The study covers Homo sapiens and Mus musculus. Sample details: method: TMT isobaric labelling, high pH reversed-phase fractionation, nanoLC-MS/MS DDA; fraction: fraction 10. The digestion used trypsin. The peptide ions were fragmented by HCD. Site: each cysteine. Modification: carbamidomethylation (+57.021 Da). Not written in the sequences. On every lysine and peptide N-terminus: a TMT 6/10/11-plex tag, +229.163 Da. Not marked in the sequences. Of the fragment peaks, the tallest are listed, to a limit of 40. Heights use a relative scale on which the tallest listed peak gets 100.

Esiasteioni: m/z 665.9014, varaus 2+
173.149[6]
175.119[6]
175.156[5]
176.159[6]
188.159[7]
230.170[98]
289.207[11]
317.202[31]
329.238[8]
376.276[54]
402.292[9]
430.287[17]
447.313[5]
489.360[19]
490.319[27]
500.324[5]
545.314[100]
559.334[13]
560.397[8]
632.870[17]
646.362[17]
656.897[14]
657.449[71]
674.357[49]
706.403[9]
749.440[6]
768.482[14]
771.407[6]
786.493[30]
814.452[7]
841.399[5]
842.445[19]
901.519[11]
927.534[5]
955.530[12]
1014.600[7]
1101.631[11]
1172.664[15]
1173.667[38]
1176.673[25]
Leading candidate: SLDEPALK (prob. 0.99)
Formula: C54[13C]8H105N11[15N]2O18; Calculated monoisotopic mass: 1329.7910 Da; Precursor error: -2.0 ppm; Matched intensity: 74%; Backbone bonds with an ion: 7 of 7; From protein: Mediator of RNA polymerase II transcription subunit 16 (Med16, Q6PGF3); Protein positions: 400-407; Organism: Mus musculus; Observed mass: 1329.788 Da; Order not fixed by the main ion series: none
What each peak is: tag ion (230.170) | a1+ (289.207) | b1+ (317.202) | y1+ (376.276) | a2+ (402.292) | b2+ (430.287) | y2+ (489.360) | b3+ (545.314) | y3+ (560.397) | a4+ (646.362) | precursor-H2O++ (656.897) | y4+ (657.449) | b4+ (674.357) | y5-H2O+ (768.482) | b5+ (771.407) | y5+ (786.493) | a6+ (814.452) | b6+ (842.445) | y6+ (901.519) | a7+ (927.534) | b7+ (955.530) | y7+ (1014.600)